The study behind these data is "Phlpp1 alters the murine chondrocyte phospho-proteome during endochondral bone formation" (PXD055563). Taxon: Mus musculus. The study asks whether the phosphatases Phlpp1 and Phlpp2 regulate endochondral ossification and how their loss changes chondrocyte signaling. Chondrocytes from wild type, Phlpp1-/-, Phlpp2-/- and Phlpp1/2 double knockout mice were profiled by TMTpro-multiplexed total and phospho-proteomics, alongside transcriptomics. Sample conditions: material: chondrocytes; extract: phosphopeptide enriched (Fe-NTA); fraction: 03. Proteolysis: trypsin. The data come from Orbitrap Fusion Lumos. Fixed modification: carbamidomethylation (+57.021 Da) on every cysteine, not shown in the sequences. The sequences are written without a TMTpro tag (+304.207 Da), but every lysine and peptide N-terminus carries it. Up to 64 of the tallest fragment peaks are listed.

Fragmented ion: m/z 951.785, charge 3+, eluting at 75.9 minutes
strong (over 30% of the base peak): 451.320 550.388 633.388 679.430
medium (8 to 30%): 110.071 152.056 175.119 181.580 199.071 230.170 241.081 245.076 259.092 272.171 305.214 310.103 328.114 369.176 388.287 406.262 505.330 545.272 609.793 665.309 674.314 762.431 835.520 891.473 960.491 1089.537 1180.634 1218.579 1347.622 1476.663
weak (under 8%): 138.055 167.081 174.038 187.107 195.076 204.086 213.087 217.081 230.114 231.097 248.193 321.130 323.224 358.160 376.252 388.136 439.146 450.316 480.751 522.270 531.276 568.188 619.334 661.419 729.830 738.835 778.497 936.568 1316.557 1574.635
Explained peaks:
| m/z | ion |
|---|---|
| 451.320 | y1 |
| 550.388 | y2 |
| 679.430 | y3 |
| 778.497 | y4 |
| 835.520 | y5 |
| 936.568 | y6 |
| 1180.634 | y8 |
| 406.262 | b1 |
| 505.330 | b2 |
| 633.388 | b3 |
| 762.431 | b4 |
| 891.473 | b5 |
| 1316.557 | b8 |
| 1574.635 | b10 |
| 661.419 | y3-H2O |
| 960.491 | b6-H3PO4 |
| 1089.537 | b7-H3PO4 |
| 1218.579 | b8-H3PO4 |
| 1347.622 | b9-H3PO4 |
| 1476.663 | b10-H3PO4 |
| 213.087 | internal ET-H2O |
| 217.081 | internal DE-CO |
| 231.097 | internal ET |
| 241.081 | internal EE-H2O |
| 245.076 | internal DE |
| 259.092 | internal EE |
| 358.160 | internal EEV |
| 388.136 | internal EEE |
| 305.214 | whole tag |
Possible sequences: {"TVQEES[Phospho]EEEEVDETGVEVK": "99%"}
Cleavages seen: 14 of 18; From protein: Nascent polypeptide-associated complex subunit alpha (Naca, Q60817); Location: 161-179; Termini: one end was not made by the enzyme; Residues the ladder does not order: S6-E8, D12-E13